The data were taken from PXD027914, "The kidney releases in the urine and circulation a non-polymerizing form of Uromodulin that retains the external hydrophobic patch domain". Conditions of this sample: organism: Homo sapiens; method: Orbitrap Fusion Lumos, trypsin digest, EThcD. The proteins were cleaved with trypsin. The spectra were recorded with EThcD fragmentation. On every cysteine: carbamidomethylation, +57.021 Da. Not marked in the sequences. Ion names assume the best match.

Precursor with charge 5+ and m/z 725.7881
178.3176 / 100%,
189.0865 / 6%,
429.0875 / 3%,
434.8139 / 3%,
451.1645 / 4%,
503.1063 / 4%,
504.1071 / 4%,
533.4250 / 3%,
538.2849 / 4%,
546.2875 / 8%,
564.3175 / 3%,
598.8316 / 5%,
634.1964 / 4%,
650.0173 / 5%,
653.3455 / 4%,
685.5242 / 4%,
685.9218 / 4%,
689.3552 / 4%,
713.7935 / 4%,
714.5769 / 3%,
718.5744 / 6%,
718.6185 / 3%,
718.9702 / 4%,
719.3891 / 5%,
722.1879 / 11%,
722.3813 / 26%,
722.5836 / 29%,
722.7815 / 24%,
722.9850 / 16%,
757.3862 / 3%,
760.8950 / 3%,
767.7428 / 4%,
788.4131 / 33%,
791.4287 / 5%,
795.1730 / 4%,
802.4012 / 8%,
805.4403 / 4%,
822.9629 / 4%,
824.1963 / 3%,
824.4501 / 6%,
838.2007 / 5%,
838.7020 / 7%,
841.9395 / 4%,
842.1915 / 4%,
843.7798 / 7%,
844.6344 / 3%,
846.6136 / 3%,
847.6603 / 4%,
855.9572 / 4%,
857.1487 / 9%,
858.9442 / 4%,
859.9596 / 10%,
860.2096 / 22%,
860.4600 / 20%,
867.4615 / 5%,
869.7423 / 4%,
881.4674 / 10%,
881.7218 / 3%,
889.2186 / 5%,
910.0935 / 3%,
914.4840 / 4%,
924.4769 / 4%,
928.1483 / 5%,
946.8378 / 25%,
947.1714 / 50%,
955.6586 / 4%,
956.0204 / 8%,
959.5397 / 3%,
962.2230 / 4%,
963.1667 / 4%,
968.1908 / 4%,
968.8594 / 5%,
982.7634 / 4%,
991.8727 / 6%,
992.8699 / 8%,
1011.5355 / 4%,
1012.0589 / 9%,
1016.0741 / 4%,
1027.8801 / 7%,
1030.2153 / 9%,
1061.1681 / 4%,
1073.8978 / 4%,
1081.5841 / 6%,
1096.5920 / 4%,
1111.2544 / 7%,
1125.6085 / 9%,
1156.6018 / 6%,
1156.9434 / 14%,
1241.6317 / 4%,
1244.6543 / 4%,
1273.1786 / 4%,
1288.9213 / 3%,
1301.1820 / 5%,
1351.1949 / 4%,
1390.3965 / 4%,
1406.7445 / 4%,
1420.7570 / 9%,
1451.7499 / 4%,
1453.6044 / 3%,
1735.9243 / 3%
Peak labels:
ion	m/z
y23²⁺	1301.1820
z4	538.2849
z9	1125.6085
z11²⁺ +HD	689.3552
z13²⁺ +EP	802.4012
z14²⁺ +L	858.9442
z25³⁺	946.8378
b2 +ST	189.0865
b15	1451.7499
c6	546.2875
c8 +LE	788.4131
c16²⁺	791.4287
c20²⁺	1012.0589
c25³⁺	867.4615
c28³⁺ +LFI	991.8727
c29³⁺ +D	1030.2153
c32³⁺ +EIH	1156.6018
b18-NH3²⁺	881.4674
precursor-H2O⁵⁺	722.1879
precursor-NH3⁵⁺	722.3813
precursor-NH3⁵⁺+i	722.5836
precursor-NH3⁵⁺+2i	722.7815
precursor-NH3⁵⁺+3i	722.9850
z25³⁺+i	947.1714
c32³⁺+i	1156.9434
Interpretation: STSGPVLERPGDLAALLTNLEPHDVLFIDEIHR
Certainty: 90%
Could also be: none close
PTMs: none
Elemental formula: C161H258N44O51
Error: +2.6 ppm
Backbone bonds with an ion: 14 of 32
Measured neutral mass: 3623.904 Da
Order not fixed by the main ion series: S1-T2, S3-V6, L7-E8, R9-P10, G11-A15, L17-N19, E21-P22, H23-D24, L26-I28, E30-H32